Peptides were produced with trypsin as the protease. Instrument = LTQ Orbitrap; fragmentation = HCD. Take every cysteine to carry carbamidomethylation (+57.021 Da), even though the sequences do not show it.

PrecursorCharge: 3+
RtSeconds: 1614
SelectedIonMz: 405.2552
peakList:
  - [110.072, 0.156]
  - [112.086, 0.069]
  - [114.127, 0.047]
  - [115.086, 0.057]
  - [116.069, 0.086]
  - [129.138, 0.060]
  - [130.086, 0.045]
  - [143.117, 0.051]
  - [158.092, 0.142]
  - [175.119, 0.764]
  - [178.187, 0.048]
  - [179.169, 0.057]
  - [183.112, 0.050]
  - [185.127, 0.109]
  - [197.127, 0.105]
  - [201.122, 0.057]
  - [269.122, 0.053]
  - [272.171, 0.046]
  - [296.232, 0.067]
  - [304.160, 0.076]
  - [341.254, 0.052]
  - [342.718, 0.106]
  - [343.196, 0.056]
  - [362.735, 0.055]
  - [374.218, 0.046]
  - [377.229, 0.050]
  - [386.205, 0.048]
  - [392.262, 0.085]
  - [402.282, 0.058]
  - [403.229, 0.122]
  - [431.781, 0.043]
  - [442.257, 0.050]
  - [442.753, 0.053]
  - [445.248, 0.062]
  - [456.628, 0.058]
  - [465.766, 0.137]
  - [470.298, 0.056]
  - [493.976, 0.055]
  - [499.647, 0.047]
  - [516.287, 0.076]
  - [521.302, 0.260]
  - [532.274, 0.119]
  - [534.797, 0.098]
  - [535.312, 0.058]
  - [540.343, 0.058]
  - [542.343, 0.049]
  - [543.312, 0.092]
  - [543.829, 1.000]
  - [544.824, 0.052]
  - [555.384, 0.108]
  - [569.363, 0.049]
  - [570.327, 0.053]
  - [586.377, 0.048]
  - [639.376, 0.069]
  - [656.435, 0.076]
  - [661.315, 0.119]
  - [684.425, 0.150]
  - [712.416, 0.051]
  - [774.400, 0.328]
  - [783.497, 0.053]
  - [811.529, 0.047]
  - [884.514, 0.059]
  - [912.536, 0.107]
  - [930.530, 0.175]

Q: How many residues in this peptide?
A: The peptide is 9 residues long.

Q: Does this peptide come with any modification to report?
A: The answer is yes: dimethylation on the N-terminus, dimethylation on K2 and dimethylation on K3.

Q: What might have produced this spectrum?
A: [+28.0313]-VK[+28.0313]K[+28.0313]LEEVER
P(correct): 90%
Could also be: none

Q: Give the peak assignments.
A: 112.086 (immonium R-NH3) | 158.092 (y1-NH3) | 175.119 (y1) | 304.160 (y2) | 386.205 (y3-NH3) | 403.229 (y3) | 465.766 (y7++) | 532.274 (y4) | 535.312 (y8-NH3++) | 543.829 (y8++) | 555.384 (int. K[+28.0313]K[+28.0313]LE) | 661.315 (y5) | 774.400 (y6) | 811.529 (b6) | 930.530 (y7)

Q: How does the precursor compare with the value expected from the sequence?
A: The theoretical value, m/z 405.2553, yields a relative error of -0.3 ppm.

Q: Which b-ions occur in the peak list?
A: b6.